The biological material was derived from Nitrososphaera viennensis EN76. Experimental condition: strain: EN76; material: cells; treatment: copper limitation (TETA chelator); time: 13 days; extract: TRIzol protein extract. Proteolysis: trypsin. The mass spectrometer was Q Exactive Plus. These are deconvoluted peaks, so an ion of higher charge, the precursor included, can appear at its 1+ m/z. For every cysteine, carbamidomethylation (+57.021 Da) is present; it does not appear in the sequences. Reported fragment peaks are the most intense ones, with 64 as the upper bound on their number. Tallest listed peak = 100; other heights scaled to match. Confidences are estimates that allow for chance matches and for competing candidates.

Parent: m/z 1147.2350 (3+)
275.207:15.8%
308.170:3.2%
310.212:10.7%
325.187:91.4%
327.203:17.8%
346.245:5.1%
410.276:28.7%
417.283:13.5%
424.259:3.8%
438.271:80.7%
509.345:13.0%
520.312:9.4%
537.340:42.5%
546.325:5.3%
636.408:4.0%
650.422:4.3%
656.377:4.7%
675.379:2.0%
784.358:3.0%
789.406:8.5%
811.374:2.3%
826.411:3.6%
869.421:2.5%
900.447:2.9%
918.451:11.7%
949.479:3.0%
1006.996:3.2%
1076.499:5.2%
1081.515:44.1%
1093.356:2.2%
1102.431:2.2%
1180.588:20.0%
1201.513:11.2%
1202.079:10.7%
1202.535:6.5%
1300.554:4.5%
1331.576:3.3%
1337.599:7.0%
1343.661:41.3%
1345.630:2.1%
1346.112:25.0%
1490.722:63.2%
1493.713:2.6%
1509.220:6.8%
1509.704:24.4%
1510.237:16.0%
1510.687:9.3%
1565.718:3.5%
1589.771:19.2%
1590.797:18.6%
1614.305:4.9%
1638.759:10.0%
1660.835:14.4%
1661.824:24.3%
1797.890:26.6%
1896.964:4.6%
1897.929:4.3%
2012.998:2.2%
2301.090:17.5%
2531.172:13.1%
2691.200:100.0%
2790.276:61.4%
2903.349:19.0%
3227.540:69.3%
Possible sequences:
1. VIPINLVCETGMTDVHAVFYVYENEEAAKK, secure
Modifications: only the fixed ones
Molecular formula: C154H239N37O48S2
Theoretical neutral mass: 3438.6840 Da
Error: -0.2 ppm
Explained intensity: 84%
Bond coverage: 23 of 29
From protein: 30S ribosomal protein S24e (rps24e, A0A060HRP0)
Organism: Nitrososphaera viennensis
Annotated peaks: y2 (275.21) | int. VHA (308.17) | b3 (310.21) | int. PIN (325.19) | int. NLV (327.20) | y3 (346.25) | y4 (417.28) | int. IPIN (438.27) | a5 (509.35) | b5-17 (520.31) | b5 (537.34) | y5 (546.33) | b6 (650.42) | y6 (675.38) | y7 (789.41) | y8-18 (900.45) | y8 (918.45) | y9 (1081.52) | y10 (1180.59) | y23-17(2+) (1337.60) | y11 (1343.66) | y23(2+) (1346.11) | y12 (1490.72) | y26(2+) (1509.22) | y27(2+) (1565.72) | y13 (1589.77) | y28(2+) (1614.31) | b29-17(2+) (1638.76) | y14 (1660.84) | y29-18(2+) (1661.82) | y15 (1797.89) | y16 (1896.96) | y20 (2301.09) | y22 (2531.17) | y23 (2691.20) | y24 (2790.28) | y25 (2903.35) | y28 (3227.54)